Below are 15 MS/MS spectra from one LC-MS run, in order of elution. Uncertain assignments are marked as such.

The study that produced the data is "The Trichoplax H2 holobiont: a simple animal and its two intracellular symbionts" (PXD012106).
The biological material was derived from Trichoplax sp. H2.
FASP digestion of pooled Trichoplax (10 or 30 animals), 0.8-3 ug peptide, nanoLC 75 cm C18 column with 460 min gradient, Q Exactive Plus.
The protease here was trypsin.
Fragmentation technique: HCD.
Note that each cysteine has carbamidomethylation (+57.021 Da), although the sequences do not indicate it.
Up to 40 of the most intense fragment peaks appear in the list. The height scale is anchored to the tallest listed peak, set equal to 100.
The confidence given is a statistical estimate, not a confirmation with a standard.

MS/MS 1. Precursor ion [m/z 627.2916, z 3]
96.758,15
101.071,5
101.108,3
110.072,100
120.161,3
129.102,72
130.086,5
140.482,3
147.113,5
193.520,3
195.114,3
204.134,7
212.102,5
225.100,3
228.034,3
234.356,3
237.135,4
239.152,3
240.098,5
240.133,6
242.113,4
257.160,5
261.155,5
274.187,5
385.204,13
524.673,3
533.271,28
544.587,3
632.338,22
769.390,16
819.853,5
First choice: NPQSMYTTTSQQAHTGK, probability 70%; else something unlisted, probability 30%
Marked peaks: 147.113 is y1, 204.134 is y2, 769.390 is y7, 385.204 is y7^2, 212.102 is b2, 129.102 is y1-18, 130.086 is y1-17, 101.071 is imm(Q), 101.108 is imm(K), 110.072 is imm(H)

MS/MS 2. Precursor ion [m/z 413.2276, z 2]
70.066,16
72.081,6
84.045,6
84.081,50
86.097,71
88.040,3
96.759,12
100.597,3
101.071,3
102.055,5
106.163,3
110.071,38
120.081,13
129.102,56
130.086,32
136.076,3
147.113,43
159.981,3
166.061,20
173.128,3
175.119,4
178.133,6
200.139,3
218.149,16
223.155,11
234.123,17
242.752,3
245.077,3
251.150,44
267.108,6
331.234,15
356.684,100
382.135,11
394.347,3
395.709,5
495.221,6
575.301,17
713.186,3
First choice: LHEDIAK, probability 90%
Precursor mass error: +1.7 ppm; Cleavages seen: 5 of 6
Marked peaks: 147.113 is y1, 218.149 is y2, 331.234 is y3, 575.301 is y5, 356.684 is y6^2, 251.150 is b2, 495.221 is b4, 129.102 is y1-18, 130.086 is y1-17, 200.139 is y2-18, 223.155 is a2, 245.077 is internal-ED, 267.108 is internal-HE, 382.135 is internal-HED, 84.045 is imm(E-18), 84.081 is imm(K-17), 86.097 is imm(L/I), 88.040 is imm(D), 102.055 is imm(E), 110.071 is imm(H)

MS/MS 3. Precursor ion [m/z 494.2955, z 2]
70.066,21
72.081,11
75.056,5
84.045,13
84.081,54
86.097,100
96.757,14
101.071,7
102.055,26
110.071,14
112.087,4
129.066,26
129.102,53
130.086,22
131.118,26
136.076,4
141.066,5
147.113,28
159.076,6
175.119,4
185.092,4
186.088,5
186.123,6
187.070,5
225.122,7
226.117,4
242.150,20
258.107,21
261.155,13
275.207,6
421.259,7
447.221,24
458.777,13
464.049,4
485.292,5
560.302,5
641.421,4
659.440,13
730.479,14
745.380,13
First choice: AGEAGTILKK, probability 90%
Precursor mass error: +0.4 ppm; Cleavages seen: 6 of 9
Marked peaks: 147.113 is y1, 275.207 is y2, 659.440 is y6, 730.479 is y7, 458.777 is y9^2, 129.066 is b2, 258.107 is b3, 129.102 is y1-18, 130.086 is y1-17, 421.259 is y8-18^2, 101.071 is a2, 485.292 is parent-18^2, 141.066 is internal-GT-18, 159.076 is internal-GT, 187.070 is internal-GE, 84.045 is imm(E-18), 84.081 is imm(K-17), 86.097 is imm(L/I), 102.055 is imm(E)

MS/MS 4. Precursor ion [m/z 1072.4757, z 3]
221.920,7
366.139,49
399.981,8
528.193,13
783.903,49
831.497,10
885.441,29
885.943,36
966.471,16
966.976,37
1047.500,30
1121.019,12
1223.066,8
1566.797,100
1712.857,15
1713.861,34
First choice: unidentified

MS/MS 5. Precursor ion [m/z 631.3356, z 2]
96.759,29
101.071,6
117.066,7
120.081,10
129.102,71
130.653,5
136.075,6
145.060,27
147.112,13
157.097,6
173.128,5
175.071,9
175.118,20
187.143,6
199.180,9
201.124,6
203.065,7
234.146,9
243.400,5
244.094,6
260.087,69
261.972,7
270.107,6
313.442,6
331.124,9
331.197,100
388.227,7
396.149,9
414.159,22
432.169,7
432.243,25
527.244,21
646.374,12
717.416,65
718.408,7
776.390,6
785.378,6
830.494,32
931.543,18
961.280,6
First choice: no reliable match

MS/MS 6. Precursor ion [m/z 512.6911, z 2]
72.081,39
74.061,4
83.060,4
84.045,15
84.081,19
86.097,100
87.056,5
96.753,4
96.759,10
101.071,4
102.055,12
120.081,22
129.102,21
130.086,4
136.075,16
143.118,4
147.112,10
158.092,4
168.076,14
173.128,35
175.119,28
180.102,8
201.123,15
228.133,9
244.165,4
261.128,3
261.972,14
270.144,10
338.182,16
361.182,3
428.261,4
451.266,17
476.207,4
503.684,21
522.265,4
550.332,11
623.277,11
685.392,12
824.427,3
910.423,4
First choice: unknown

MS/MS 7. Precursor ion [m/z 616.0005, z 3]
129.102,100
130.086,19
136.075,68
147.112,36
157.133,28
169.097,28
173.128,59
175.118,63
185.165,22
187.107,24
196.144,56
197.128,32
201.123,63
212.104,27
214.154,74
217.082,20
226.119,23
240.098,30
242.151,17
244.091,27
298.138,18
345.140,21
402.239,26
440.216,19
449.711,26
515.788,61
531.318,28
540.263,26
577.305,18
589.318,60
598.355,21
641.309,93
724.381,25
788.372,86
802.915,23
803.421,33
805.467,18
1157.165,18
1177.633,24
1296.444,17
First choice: unassigned

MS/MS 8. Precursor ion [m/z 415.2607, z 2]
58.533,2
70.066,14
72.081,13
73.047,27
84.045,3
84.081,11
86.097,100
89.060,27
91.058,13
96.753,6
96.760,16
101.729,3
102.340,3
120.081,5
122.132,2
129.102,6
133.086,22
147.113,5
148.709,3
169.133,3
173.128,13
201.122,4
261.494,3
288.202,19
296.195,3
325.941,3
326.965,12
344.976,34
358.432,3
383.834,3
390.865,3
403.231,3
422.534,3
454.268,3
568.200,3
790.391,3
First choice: not identified

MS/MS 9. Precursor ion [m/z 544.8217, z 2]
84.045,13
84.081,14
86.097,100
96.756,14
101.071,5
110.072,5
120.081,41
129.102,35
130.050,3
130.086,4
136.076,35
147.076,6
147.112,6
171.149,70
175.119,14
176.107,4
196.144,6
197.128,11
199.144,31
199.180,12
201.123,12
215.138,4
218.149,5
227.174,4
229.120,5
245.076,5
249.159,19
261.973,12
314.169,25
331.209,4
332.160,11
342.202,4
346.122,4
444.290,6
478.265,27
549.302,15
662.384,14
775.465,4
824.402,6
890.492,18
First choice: no confident match

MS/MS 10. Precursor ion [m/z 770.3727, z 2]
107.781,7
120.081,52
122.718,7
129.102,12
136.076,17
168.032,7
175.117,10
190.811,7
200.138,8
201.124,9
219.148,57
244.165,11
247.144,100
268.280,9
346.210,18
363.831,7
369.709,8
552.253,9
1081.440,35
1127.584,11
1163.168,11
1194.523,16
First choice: no peptide assigned

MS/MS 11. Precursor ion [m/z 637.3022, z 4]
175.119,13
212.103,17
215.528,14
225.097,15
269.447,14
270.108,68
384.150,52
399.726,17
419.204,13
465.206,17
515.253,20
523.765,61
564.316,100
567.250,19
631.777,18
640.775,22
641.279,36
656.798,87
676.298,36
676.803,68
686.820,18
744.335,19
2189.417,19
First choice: none found

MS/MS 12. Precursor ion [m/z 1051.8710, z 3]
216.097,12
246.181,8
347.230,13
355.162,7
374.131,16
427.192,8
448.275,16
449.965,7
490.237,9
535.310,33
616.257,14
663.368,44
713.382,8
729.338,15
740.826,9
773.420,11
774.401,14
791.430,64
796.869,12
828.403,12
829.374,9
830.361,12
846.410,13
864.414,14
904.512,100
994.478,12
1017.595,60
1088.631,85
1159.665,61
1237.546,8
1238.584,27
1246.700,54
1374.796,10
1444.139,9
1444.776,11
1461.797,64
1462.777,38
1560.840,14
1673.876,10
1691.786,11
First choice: QKDEYTVSGNDIELVSQSAALLQQSTTVK at M+1, probability 90%
Cleavages seen: 15 of 28
Marked peaks: 246.181 is y2, 347.230 is y3, 448.275 is y4, 535.310 is y5, 663.368 is y6, 791.430 is y7, 904.512 is y8, 1017.595 is y9, 1088.631 is y10, 1159.665 is y11, 1246.700 is y12, 1461.797 is y14, 1560.840 is y15, 864.414 is b7, 1237.546 is b11, 796.869 is b14^2, 1691.786 is b15, 846.410 is b15^2, 773.420 is y7-18, 774.401 is y7-17, 1444.776 is y14-17, 355.162 is b3-17, 216.097 is internal-SQ, 374.131 is internal-SGND

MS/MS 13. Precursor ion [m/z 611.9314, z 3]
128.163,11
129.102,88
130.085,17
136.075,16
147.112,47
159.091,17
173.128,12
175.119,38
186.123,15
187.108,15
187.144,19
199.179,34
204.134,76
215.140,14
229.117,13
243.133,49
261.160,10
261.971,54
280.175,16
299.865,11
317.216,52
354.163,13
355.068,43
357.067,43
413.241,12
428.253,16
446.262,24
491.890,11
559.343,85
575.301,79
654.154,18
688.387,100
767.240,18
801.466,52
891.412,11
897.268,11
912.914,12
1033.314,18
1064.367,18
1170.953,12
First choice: none found

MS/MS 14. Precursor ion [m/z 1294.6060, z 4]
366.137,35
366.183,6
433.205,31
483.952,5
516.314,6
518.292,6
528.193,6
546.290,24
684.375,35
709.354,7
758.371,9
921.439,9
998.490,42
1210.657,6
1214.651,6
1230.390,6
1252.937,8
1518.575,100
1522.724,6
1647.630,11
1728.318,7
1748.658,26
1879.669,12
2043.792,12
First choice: not identified

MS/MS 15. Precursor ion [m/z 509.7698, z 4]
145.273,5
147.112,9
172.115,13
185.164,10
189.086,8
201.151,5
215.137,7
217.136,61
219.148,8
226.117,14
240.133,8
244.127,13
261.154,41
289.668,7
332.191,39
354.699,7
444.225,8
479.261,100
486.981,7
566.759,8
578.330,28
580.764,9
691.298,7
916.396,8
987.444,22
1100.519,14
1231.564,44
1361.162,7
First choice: MLSEDELRDAALLVFANK at M+1, probability 90%
Cleavages seen: 7 of 17
Marked peaks: 147.112 is y1, 261.154 is y2, 332.191 is y3, 479.261 is y4, 240.133 is y4^2, 578.330 is y5, 289.668 is y5^2, 580.764 is b10^2, 1231.564 is b11, 244.127 is y2-17, 217.136 is a2